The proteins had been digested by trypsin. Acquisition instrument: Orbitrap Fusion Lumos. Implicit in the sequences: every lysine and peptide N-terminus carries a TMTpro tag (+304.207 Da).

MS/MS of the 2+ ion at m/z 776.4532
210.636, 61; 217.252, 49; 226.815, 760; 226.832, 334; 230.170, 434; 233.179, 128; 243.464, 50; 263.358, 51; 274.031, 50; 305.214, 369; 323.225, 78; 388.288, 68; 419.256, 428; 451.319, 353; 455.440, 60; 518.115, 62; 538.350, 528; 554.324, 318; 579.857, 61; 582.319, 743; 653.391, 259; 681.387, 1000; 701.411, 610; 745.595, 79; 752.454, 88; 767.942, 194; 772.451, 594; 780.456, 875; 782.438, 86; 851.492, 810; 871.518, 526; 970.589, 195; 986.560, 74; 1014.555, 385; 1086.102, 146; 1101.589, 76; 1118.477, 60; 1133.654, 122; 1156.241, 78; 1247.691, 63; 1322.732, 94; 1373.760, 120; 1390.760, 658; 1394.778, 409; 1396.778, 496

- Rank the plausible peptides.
  - NYVVAYSK	0.99

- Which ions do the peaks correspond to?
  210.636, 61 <none>; 217.252, 49 <none>; 226.815, 760 <none>; 226.832, 334 <none>; 230.170, 434 <none>; 233.179, 128 <none>; 243.464, 50 <none>; 263.358, 51 <none>; 274.031, 50 <none>; 305.214, 369 <tag ion>; 323.225, 78 <none>; 388.288, 68 <none>; 419.256, 428 <b1>; 451.319, 353 <y1>; 455.440, 60 <none>; 518.115, 62 <none>; 538.350, 528 <y2>; 554.324, 318 <a2>; 579.857, 61 <none>; 582.319, 743 <b2>; 653.391, 259 <a3>; 681.387, 1000 <b3>; 701.411, 610 <y3>; 745.595, 79 <none>; 752.454, 88 <none>; 767.942, 194 <precursor-NH3²⁺>; 772.451, 594 <y4>; 780.456, 875 <b4>; 782.438, 86 <none>; 851.492, 810 <b5>; 871.518, 526 <y5>; 970.589, 195 <y6>; 986.560, 74 <a6>; 1014.555, 385 <b6>; 1086.102, 146 <none>; 1101.589, 76 <b7>; 1118.477, 60 <none>; 1133.654, 122 <y7>; 1156.241, 78 <none>; 1247.691, 63 <none>; 1322.732, 94 <none>; 1373.760, 120 <none>; 1390.760, 658 <none>; 1394.778, 409 <none>; 1396.778, 496 <none>